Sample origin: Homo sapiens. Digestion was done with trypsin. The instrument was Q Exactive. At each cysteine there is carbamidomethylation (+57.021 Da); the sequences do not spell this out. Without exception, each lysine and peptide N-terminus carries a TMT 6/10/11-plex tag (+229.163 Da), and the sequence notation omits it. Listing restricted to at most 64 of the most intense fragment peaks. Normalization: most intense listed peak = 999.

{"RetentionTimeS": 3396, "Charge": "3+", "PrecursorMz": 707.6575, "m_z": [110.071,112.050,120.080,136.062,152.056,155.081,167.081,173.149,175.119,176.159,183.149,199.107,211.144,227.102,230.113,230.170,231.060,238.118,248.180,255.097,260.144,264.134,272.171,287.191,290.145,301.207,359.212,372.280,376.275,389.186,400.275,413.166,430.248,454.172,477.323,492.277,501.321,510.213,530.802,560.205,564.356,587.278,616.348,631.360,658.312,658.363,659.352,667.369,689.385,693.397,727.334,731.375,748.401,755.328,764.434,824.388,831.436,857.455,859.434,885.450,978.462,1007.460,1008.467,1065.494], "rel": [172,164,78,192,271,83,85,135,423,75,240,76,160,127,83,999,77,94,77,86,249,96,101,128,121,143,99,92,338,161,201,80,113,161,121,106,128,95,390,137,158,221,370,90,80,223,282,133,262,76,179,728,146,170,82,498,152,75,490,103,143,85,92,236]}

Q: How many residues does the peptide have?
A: Length: 18 residues.

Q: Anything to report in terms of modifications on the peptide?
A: Yes. On the peptide: phosphorylation on S12.

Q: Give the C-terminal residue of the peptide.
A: Arginine, symbol R.

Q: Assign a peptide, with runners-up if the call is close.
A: GLTDDQVSGPPS(+79.97)APAEDR
Posterior probability: 99%

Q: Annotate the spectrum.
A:
175.12  y1
230.17  cleaved tag
287.19  b1
290.15  y2
372.28  a2
400.28  b2
413.17  internal PAED
501.32  b3
510.21  y9++
587.28  y5
616.35  b4
658.31  y6
727.33  y7-H3PO4
731.38  b5
824.39  y8-H3PO4
831.44  a6
859.43  b6
978.46  y10-H3PO4
1065.49  y11-H3PO4

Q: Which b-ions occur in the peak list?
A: b1, b2, b3, b4, b5 and b6.

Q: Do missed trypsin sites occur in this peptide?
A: The peptide contains none.

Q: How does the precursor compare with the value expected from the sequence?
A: We calculate m/z 707.6615, so the error is -5.6 ppm.